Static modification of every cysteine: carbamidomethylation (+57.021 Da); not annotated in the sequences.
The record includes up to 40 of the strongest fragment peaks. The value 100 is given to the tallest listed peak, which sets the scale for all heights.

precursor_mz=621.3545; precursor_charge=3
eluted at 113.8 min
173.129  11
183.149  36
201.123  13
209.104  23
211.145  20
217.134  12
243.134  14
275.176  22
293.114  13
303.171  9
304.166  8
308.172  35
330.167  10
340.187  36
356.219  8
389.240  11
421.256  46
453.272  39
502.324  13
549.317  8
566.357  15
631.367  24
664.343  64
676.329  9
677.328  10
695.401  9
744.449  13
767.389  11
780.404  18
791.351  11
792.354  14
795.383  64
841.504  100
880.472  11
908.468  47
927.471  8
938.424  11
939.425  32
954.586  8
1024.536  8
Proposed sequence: AHVIQDMLIPIELLEK
Confidence: near certain, 99%
Mods: none | Error: +1.8 ppm | Intensity explained: 75% | Cleavages seen: 12 of 15 | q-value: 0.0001 | Source protein: Delta(24)-sterol reductase (101738979, A0A8R2AHW6) | Neutral mass: 1861.042 Da | Order not fixed by the main ion series: A1-H2, L14-K16
Annotation: 841.504 is y7+, 664.343 is b6+, 795.383 is b7+, 908.468 is b8+, 421.256 is b4+, 453.272 is int IPIE, 340.187 is int PIE, 183.149 is int IP-CO, 308.172 is b3+, 631.367 is y5+, 209.104 is b2+, 211.145 is int IP, 566.357 is int PIELL, 243.134 is int IE, 744.449 is y6+, 502.324 is y4+, 880.472 is a8+, 767.389 is a7+, 389.240 is y3+, 695.401 is int PIELLE, 954.586 is y8+, 356.219 is int IEL, 549.317 is b5+

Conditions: The sample is from Bombyx mori. Sample conditions: material: whole animal; time: egg, freshly laid (white); stage: egg. The digesting enzyme was trypsin. These are HCD spectra acquired on Orbitrap Exploris 480.